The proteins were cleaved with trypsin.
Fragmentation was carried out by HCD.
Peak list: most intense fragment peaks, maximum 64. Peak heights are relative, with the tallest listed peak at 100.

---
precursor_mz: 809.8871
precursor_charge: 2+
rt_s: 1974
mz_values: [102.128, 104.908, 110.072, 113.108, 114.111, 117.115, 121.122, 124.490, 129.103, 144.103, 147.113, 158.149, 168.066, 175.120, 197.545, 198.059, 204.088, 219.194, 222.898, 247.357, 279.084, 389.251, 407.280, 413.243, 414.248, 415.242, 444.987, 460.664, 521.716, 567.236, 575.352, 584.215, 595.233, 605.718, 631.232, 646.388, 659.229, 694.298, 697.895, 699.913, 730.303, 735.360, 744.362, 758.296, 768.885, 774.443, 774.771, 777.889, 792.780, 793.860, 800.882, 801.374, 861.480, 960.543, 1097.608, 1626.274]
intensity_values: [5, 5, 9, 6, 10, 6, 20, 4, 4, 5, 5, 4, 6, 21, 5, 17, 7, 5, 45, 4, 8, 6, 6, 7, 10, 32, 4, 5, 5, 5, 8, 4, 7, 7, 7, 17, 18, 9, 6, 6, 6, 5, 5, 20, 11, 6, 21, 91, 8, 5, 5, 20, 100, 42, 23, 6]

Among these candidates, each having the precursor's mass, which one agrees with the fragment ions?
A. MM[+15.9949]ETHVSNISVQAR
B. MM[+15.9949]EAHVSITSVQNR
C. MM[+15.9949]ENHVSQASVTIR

C fits best. Count of matched b and y ions: 3 for A, 3 for B and 12 for C.

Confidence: high, 85%
Competing matches: M[+15.9949]MENHVSQASVTIR, very low, 15%
Assignments for the first candidate: y8 at 861.480 | precursor-CH4SO 2+ at 777.889 | y9 at 960.543 | y10 at 1097.608 | y1 at 175.120 | precursor-NH3 2+ at 801.374 | b6 at 758.296 | b5 at 659.229 | y6 at 646.388 | imm. H at 110.072 | b6-CH4SO at 694.298 | y5 at 575.352 | b2 at 279.084 | b5-CH4SO at 595.233 | a5 at 631.232 | y3 at 389.251 | y7 at 774.443 | a6 at 730.303 | precursor-H2O 2+ at 800.882 | y13-H2O 2+ at 735.360 | y13 2+ at 744.362